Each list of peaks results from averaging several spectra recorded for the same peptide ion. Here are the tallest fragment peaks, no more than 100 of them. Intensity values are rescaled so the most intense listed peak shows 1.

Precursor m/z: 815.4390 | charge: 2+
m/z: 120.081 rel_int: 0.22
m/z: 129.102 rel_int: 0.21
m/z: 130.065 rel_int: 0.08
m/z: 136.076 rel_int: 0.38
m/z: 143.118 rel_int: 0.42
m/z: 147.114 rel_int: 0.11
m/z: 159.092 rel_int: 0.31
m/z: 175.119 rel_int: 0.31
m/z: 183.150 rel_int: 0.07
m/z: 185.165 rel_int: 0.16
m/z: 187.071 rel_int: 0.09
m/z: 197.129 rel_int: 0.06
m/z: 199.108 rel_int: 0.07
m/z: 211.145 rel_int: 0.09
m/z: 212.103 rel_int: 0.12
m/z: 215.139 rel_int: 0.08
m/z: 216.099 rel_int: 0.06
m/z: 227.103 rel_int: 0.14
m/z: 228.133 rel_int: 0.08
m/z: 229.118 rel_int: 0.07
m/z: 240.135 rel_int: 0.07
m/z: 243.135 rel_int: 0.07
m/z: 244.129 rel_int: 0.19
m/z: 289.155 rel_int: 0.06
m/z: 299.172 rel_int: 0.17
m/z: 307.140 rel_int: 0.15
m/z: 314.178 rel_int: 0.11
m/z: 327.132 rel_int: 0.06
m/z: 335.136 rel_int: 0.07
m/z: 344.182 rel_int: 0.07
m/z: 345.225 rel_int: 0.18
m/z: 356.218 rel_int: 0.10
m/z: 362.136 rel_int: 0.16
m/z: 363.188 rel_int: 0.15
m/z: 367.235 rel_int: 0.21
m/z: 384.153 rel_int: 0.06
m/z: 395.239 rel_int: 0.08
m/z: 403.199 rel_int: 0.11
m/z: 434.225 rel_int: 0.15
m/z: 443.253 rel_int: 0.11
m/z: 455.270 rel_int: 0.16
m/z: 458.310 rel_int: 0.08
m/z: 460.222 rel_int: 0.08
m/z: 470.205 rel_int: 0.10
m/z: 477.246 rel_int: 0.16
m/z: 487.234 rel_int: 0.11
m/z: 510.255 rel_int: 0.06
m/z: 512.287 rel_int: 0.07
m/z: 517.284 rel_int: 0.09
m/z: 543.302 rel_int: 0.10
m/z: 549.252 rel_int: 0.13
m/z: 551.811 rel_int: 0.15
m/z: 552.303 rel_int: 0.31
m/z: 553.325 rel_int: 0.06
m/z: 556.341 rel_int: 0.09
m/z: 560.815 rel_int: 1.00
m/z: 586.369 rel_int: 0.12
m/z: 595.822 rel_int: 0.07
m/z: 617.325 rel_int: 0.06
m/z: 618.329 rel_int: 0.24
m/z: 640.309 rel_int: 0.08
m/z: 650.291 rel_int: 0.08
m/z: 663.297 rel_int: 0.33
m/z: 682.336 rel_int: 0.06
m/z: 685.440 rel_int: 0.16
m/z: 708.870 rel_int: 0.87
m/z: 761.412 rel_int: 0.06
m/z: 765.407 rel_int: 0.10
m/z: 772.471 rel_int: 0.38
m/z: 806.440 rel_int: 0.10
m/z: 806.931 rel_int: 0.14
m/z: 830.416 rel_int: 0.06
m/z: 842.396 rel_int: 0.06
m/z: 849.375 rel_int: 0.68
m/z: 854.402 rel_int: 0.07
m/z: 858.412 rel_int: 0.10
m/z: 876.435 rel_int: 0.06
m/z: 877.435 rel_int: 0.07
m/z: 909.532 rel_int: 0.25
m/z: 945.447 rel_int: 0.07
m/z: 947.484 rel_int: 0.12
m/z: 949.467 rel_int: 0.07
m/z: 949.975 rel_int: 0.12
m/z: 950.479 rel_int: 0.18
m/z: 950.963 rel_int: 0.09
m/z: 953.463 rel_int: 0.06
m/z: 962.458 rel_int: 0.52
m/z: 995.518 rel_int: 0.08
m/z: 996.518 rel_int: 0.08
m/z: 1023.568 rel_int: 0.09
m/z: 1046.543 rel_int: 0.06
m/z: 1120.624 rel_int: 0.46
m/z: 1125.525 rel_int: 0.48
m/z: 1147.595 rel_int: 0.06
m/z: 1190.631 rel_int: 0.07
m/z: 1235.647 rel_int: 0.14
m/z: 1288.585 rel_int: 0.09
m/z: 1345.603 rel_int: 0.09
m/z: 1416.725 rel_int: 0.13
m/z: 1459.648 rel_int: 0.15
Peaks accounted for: y1+ 175.119 | int(QIG) 299.172 | int(DPN) 327.132 | y3+ 345.225 | y8++ 455.270 | y4+ 458.310 | b5+ 510.255 | y9++ 512.287 | y10-H2O++ 551.811 | y10-NH3++ 552.303 | y10++ 560.815 | y5+ 586.369 | y11++ 618.329 | y6+ 685.440 | y7+ 772.471 | p-H2O++ 806.440 | p-NH3++ 806.931 | a8+ 830.416 | b8+ 858.412 | y8+ 909.532 | b9+ 945.447 | y9+ 1023.568 | y10+ 1120.624 | y11+ 1235.647
Likeliest peptide: E[Glu->pyro-Glu]GLIDPNHSVQIGIR
Match confidence: 0.99
Close rivals: none
PTMs: cyclisation to pyroglutamate on E1
Molecular formula: C71H116N22O22
Cleavages seen: 10 of 14
Protein's organism: Escherichia coli
Residues whose order the peaks leave open: E1-I4, G13-I14

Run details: The sample analysed here came from Escherichia coli. For these spectra the fragmentation method was HCD.